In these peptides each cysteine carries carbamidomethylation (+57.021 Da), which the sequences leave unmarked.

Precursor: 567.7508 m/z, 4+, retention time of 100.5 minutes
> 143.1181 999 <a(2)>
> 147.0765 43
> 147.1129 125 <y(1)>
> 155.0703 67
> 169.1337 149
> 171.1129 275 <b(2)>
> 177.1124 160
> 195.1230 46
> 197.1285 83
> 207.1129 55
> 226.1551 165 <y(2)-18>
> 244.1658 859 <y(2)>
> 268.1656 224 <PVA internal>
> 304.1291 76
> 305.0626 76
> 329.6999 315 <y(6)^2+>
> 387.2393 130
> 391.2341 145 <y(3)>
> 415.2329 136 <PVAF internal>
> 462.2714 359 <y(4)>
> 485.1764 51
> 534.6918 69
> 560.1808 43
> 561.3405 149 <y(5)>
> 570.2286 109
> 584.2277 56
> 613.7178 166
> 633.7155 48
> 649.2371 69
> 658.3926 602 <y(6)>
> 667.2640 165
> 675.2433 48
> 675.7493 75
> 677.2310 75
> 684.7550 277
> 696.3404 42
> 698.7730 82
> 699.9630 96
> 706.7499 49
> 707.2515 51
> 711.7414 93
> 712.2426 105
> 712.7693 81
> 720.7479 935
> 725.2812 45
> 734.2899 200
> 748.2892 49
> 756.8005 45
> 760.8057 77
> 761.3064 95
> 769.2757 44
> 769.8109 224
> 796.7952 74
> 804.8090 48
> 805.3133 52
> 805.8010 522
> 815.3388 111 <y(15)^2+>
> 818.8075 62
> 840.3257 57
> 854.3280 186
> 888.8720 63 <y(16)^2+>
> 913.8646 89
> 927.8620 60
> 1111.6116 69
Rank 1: AVSSFFSGSCVPCADPVAFPK and a calcium ion in place of two protons (+37.947 Da), position not fixed by the fragments (confidence 0.40); else something else (confidence 0.60)
Observed mass: 2266.974 Da

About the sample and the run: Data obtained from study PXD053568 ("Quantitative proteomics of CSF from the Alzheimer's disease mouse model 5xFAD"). The sample was sourced from Mus musculus. Recorded for this sample: material: cerebrospinal fluid. Enzyme: trypsin. The instrument was Q Exactive HF, and the fragmentation method was HCD.